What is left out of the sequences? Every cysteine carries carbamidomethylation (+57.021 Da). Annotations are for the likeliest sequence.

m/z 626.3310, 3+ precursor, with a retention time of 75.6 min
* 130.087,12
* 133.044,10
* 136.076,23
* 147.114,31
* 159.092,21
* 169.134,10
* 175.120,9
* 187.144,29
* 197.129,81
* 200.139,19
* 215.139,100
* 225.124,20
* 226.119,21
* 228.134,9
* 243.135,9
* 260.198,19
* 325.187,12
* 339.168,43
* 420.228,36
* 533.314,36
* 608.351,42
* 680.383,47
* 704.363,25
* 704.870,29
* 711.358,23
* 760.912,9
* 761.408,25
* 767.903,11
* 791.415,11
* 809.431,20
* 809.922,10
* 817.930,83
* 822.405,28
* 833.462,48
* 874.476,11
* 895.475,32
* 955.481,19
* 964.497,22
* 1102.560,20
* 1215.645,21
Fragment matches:
147.114  y1
260.198  y2
420.228  y3
533.314  y4
680.383  y5
895.475  y7
704.363  y11^2
760.912  y12^2
817.930  y13^2
874.476  y14^2
243.135  b2
130.087  y1-NH3
791.415  y6-NH3
225.124  b2-H2O
339.168  b3-H2O
608.351  b5-H2O
833.462  b7-H2O
964.497  b8-H2O
215.139  a2
200.139  int. IN-CO
226.119  int. PQ
228.134  int. IN
133.044  immonium C(cam)
704.870  y11^2 isotope
Best hit: EINLRPQMSQFLCLK
Assignment confidence: confident, 99%
Mods: only the fixed ones | Backbone bonds with an ion: 10 of 14 | Precursor neutral mass: 1875.971 Da

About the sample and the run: Organism of origin: Homo sapiens. Recorded for this sample: material: cells; genotype: wild type EGFR; treatment: EGF; extract: EGFR immunoprecipitate; method: AP-MS, Q Exactive. The digesting enzyme was trypsin. Fragmentation method: HCD.